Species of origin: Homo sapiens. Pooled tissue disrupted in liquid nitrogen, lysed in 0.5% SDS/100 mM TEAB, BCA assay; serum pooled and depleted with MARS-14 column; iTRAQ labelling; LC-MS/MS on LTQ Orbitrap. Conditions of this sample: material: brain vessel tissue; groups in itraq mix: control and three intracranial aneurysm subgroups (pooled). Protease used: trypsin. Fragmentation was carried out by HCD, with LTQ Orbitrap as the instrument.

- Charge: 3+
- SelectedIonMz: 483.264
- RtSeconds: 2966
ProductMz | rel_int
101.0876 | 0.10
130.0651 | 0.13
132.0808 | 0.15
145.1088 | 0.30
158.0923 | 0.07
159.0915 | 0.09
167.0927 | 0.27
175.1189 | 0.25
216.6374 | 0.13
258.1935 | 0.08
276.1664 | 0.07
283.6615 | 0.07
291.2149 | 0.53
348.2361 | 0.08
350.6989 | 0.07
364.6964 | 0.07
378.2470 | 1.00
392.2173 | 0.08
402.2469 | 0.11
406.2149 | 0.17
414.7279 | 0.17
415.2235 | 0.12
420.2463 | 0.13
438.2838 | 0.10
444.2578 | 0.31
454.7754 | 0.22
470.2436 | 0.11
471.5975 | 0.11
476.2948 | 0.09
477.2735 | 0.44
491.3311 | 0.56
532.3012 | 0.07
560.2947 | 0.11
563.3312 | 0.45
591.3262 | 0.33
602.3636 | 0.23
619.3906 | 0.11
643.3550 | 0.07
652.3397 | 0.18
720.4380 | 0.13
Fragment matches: 175.1189 is y1 +R, 216.6374 is y3(2+) +TR, 560.2947 is b3 +(+144.10)-TQW, 158.0923 is y1-NH3, 532.3012 is a3, 159.0915 is imm(W), 145.1088 is intact tag
Best hit: (+144.10)-TQWIEVDTRR (very likely, 90%)
Modifications: an iTRAQ 4-plex tag on the N-terminus
Chemical formula: C60[13C]3H102N19[15N]O19
Calculated mass: 1446.7701 Da
Backbone bonds with an ion: 3 of 9
Organism: Homo sapiens
Measured neutral mass: 1446.770 Da